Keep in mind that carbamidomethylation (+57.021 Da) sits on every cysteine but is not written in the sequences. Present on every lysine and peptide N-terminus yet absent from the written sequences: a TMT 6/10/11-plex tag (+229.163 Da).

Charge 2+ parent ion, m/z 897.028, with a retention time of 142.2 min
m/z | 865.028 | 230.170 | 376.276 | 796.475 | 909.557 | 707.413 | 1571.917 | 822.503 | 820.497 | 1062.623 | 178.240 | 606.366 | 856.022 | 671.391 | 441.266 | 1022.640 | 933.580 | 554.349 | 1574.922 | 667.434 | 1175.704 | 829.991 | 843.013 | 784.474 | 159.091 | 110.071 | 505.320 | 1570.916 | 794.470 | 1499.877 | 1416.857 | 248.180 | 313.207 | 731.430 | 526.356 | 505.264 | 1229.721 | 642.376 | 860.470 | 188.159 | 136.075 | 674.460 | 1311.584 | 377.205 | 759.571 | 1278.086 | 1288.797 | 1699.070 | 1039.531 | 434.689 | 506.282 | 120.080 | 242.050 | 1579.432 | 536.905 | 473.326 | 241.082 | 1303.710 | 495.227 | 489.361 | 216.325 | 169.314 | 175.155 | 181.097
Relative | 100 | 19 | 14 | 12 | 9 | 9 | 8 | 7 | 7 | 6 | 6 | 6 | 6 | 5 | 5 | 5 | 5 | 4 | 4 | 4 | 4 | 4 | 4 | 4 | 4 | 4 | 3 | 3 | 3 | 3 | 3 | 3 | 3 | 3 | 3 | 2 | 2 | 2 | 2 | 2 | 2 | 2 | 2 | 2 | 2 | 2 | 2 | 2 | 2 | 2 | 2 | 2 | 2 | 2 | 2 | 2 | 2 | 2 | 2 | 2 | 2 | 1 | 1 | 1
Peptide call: M[Oxidation]QLLEIITTEK
P(correct): 99%
PTMs: oxidation on M1 | Chemical formula: C74[13C]8H143N15[15N]2O24S | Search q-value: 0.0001 | Protein match: enoyl-CoA hydratase (HADHA, A0ABI7XMS2) | Location: 506-516 | Precursor neutral mass: 1792.041 Da | Residues the ladder does not order: none
Peak annotations: tag ion = 230.170; y1+ = 376.276; b1+ = 377.205; b2-CH4SO+ = 441.266; b2+ = 505.264; y2+ = 505.320; b3-CH4SO+ = 554.349; y3+ = 606.366; b4-CH4SO+ = 667.434; y4+ = 707.413; b4+ = 731.430; b5-CH4SO+ = 796.475; y5+ = 820.497; b5+ = 860.470; precursor-CH4SO++ = 865.028; b6-CH4SO+ = 909.557; y6+ = 933.580; b7-CH4SO+ = 1022.640; y7+ = 1062.623; y8+ = 1175.704; y9+ = 1288.797; y10+ = 1416.857

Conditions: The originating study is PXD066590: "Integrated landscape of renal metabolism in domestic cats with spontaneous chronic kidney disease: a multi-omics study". Sample: Felis catus. Conditions of this sample: material: kidney medulla. The digestion used trypsin. Which instrument? Orbitrap Fusion Lumos.